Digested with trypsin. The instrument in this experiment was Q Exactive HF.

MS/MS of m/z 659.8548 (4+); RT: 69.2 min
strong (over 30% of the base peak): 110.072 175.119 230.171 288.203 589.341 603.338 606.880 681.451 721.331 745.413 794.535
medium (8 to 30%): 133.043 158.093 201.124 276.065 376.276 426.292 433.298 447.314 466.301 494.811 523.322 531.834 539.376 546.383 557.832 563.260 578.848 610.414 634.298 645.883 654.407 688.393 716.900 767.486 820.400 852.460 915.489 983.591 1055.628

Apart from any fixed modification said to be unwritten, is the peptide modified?
Yes, it bears a TMT 6/10/11-plex tag on the N-terminus, carbamidomethylation on C10 and carbamidomethylation on C21.

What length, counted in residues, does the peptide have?
A total of 24 residues.

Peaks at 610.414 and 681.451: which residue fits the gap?
Spacing 71.037 -> alanine (A), residue mass 71.037.

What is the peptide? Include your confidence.
(+229.16)-PVIAAIHGGC(+57.02)IGGGVDLVSAC(+57.02)DIR
Posterior probability: 99%
Alternatives: nothing close

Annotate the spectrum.
- immonium H, 110.072
- immonium C(cam), 133.043
- y1-17, 158.093
- y1, 175.119
- cleaved tag, 230.171
- internal C(+57.02)D, 276.065
- y2, 288.203
- b2, 426.292
- b7^2+, 466.301
- b8^2+, 494.811
- b9^2+, 523.322
- b3, 539.376
- y4, 563.260
- b10^2+, 603.338
- b4, 610.414
- y5, 634.298
- b5, 681.451
- b12^2+, 688.393
- b13^2+, 716.900
- y6, 721.331
- b14^2+, 745.413
- b6, 794.535
- y7, 820.400
- b16^2+, 852.460